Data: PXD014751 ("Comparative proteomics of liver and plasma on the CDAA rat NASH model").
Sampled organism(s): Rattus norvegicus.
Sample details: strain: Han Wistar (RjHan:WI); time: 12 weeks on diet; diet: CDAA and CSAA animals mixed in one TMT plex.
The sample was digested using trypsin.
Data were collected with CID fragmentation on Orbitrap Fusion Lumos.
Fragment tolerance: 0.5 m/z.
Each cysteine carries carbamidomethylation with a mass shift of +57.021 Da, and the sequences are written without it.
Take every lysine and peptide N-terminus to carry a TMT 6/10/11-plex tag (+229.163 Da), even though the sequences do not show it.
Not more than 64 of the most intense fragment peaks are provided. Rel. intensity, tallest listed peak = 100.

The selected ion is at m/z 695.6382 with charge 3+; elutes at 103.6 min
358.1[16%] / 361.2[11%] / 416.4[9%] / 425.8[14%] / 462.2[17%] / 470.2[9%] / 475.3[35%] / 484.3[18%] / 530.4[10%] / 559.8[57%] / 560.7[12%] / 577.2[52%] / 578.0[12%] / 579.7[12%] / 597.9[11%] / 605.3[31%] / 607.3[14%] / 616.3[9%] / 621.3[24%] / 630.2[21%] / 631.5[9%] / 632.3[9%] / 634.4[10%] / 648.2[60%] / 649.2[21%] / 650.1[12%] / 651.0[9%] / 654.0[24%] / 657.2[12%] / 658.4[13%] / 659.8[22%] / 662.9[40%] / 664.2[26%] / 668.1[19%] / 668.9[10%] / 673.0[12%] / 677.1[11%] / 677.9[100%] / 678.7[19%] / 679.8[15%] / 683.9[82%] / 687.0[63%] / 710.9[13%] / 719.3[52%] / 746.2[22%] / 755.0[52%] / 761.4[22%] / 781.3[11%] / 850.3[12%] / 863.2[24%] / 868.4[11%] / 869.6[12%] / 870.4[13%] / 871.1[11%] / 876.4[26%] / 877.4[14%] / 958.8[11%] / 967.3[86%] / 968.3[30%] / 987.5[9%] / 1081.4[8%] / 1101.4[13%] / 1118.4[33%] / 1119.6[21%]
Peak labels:
y3 +DAR 361.2
y4 +T 462.2
y5 +D 577.2
y6 +A 648.2
y7 +L 761.4
y8 +D 876.4
y10 +NQ 1118.4
y10++ 559.8
b4 781.3
b5 +S 868.4
b6 +V 967.3
b7 +N 1081.4
b8++ +Q 605.3
b9++ +D 662.9
b10++ +L 719.3
b11++ +A 755.0
y6-H2O 630.2
y10-NH3 1101.4
b5-H2O 850.3
y6 isotope 649.2
y8 isotope 877.4
b6 isotope 968.3
y10 isotope 1119.6
Putative IDs:
- CEDM[+15.9949]SVNQDLADTDAR, near certain, 99%
Modified residues: oxidation on M4
Chemical formula: C78[13C]4H134N23[15N]O35S2
Precursor mass error: -3.0 ppm
Explained intensity: 47%
Backbone bonds with an ion: 10 of 15
Taxon: Rattus norvegicus
Precursor neutral mass: 2083.893 Da